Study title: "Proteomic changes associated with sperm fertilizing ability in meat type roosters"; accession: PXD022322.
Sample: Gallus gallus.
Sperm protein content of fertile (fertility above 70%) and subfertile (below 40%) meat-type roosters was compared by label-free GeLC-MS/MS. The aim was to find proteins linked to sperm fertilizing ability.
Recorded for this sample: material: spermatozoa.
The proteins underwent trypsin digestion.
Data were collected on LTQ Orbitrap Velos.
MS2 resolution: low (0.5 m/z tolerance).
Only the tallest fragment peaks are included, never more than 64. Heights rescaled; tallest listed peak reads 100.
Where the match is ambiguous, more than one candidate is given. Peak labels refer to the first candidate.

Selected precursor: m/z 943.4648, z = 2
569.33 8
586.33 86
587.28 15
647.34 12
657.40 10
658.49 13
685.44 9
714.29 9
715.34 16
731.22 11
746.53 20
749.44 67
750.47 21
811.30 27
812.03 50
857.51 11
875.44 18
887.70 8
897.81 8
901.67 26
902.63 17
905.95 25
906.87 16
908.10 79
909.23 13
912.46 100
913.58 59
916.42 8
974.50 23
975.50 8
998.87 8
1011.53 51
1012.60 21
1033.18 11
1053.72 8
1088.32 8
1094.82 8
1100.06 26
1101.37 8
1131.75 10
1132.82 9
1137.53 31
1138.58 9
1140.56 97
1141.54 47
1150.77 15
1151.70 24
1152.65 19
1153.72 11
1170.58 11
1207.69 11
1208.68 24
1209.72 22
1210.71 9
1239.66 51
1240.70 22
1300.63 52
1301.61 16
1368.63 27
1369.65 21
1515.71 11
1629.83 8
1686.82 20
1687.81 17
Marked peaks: 569.33 (y4-NH3 or b11 2+) | 586.33 (y4) | 587.28 (y4 13C) | 647.34 (b7) | 746.53 (b8) | 749.44 (y5) | 750.47 (y5 13C) | 857.51 (b9-H2O) | 875.44 (b9) | 908.10 (y15 2+) | 912.46 (y6) | 913.58 (y6 13C) | 974.50 (b10) | 975.50 (b10 13C) | 1011.53 (y7) | 1012.60 (y7 13C) | 1137.53 (b11) | 1138.58 (b11 13C) | 1140.56 (y8) | 1141.54 (y8 13C) | 1239.66 (y9) | 1240.70 (y9 13C) | 1300.63 (b12) | 1301.61 (b12 13C) | 1368.63 (y10) | 1369.65 (y10 13C) | 1515.71 (y11) | 1629.83 (y13) | 1686.82 (y14) | 1687.81 (y14 13C)
Likeliest peptide: AKGGGFEVEVYYPQWR
Reliability: 99%
Modifications: none; Elemental formula: C89H124N22O24; Theoretical neutral mass: 1884.9159 Da; Precursor mass error: -0.4 ppm; Matched intensity: 67%; Organism: Gallus gallus; Observed mass: 1884.915 Da